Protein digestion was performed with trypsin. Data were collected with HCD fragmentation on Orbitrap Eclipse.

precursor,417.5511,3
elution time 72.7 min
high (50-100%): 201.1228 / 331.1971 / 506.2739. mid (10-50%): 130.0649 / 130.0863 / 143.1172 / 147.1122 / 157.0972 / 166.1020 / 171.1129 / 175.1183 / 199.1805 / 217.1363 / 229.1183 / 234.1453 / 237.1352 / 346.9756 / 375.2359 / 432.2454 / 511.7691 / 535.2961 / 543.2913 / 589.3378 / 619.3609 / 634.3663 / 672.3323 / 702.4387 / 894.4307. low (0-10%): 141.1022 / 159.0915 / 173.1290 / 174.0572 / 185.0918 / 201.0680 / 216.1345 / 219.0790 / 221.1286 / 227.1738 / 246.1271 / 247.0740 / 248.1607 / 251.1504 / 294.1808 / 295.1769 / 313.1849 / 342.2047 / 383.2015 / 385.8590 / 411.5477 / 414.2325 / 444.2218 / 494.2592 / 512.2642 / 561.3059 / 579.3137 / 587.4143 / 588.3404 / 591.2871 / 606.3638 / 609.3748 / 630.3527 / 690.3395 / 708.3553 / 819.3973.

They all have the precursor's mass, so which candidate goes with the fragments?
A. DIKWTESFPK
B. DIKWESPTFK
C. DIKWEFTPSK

DIKWEFTPSK (C). Count of matched b and y ions: 6 for A, 9 for B and 13 for C.

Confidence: 99%
Peak labels: 130.0863 y1-17, 147.1122 y1, 157.0972 y3-18^2, 159.0915 immonium W, 166.1020 y3^2, 185.0918 internal PS, 201.1228 a2, 216.1345 y2-18, 229.1183 b2, 234.1453 y2, 313.1849 y3-18, 331.1971 y3, 411.5477 precursor-18^3, 414.2325 y4-18, 432.2454 y4, 444.2218 internal KWE, 511.7691 y8^2, 543.2913 b4, 561.3059 y5-18, 579.3137 y5, 591.2871 internal KWEF, 672.3323 b5, 690.3395 y6-18, 708.3553 y6, 819.3973 b6, 894.4307 y7
Probable co-eluting peptide: VHIGQVIMSIR, 3+, precursor 418.24. Ions: 175.1183 y1, 237.1352 b2, 375.2359 y3, 506.2739 y4, 535.2961 b5, 619.3609 y5, 634.3663 b6